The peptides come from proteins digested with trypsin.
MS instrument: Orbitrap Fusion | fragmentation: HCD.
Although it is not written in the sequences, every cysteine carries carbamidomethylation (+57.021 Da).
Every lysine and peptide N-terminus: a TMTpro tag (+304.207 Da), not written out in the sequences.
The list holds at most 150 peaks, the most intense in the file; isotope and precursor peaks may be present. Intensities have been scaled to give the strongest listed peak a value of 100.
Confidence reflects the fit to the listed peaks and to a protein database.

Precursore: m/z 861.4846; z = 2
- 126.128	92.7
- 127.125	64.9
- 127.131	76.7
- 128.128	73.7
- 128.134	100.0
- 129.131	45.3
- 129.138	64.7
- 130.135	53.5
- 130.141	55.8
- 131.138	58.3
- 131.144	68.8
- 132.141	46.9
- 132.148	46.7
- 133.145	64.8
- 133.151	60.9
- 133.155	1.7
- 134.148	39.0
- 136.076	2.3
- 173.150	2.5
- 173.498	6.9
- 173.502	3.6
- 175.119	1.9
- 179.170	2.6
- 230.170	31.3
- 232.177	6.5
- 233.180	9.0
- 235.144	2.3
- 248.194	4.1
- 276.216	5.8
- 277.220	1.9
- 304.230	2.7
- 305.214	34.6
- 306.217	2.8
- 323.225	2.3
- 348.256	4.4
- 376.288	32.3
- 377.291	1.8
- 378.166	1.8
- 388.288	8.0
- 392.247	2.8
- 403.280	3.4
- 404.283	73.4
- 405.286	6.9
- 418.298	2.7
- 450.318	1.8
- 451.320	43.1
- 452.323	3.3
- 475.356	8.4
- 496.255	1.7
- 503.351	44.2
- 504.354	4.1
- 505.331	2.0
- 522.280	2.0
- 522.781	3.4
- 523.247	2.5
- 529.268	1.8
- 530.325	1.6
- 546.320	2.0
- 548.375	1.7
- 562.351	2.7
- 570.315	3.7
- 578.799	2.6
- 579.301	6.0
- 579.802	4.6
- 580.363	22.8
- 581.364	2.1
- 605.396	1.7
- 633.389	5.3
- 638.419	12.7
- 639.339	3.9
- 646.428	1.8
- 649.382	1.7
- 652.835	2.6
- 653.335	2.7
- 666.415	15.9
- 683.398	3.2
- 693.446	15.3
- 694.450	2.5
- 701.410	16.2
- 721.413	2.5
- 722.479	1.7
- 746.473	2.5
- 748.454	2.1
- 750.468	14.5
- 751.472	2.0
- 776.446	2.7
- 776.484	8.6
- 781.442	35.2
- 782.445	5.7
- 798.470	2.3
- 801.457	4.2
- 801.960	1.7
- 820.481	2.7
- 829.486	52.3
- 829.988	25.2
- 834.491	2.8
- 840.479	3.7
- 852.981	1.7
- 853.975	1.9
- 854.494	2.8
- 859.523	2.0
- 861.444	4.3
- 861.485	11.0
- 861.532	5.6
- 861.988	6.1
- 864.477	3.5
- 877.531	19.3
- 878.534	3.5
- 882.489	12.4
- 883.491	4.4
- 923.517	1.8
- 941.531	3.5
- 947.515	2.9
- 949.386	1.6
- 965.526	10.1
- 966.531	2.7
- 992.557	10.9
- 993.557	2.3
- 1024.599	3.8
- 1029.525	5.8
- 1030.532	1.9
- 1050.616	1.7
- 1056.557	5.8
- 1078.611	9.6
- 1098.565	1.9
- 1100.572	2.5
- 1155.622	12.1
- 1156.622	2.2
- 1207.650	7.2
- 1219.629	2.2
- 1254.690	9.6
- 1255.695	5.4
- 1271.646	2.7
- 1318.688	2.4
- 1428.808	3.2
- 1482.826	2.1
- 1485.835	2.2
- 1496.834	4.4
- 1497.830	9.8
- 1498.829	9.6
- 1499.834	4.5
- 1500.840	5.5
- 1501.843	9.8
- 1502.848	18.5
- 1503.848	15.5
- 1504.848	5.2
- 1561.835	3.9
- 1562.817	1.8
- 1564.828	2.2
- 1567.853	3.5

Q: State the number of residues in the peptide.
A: 9 residues.

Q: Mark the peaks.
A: 451.32: y1, 580.36: y2, 693.45: y3, 840.48: y4, 941.53: y5, 1056.56: y6, 1219.63: y7, 1318.69: y8, 404.28: b1, 503.35: b2, 666.42: b3, 781.44: b4, 882.49: b5, 1029.53: b6, 1271.65: b8, 562.35: y2-H2O, 776.48: y4-CH4SO, 877.53: y5-CH4SO, 923.52: y5-H2O, 992.56: y6-CH4SO, 1155.62: y7-CH4SO, 1254.69: y8-CH4SO, 864.48: b5-H2O, 965.53: b6-CH4SO, 1078.61: b7-CH4SO, 1207.65: b8-CH4SO, 376.29: a1, 475.36: a2, 638.42: a3, 854.49: a5, 829.49: precursor-CH4SO^2+, 861.49: precursor^2+, 378.17: int VYD, 136.08: immonium Y, 305.21: cleaved tag, 126.13: reporter, 127.13: reporter, 127.13: reporter, 128.13: reporter, 128.13: reporter, 129.13: reporter, 129.14: reporter, 130.14: reporter, 130.14: reporter, 131.14: reporter, 131.14: reporter, 132.14: reporter, 132.15: reporter, 133.15: reporter, 133.15: reporter, 133.16: reporter, 134.15: reporter, 306.22: cleaved tag iso1, 377.29: a1 iso1, 405.29: b1 iso1, 452.32: y1 iso1, 504.35: b2 iso1, 581.36: y2 iso1, 694.45: y3 iso1, 782.45: b4 iso1, 829.99: precursor-CH4SO^2+ iso1, 861.99: precursor^2+ iso1, 878.53: y5-CH4SO iso1, 883.49: b5 iso1, 966.53: b6-CH4SO iso1, 993.56: y6-CH4SO iso1, 1030.53: b6 iso1, 1156.62: y7-CH4SO iso1, 1255.70: y8-CH4SO iso1

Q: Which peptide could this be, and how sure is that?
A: VVYDTM[+15.9949]IEK
Confidence in the match: 99%

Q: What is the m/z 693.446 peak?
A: That peak, m/z 693.446, is y3: the last 3 residues (IEK), charge 1+.

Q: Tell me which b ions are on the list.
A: b1, b2, b3, b4, b5, b6 and b8.

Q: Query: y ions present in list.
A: y1, y2, y3, y4, y5, y6, y7 and y8.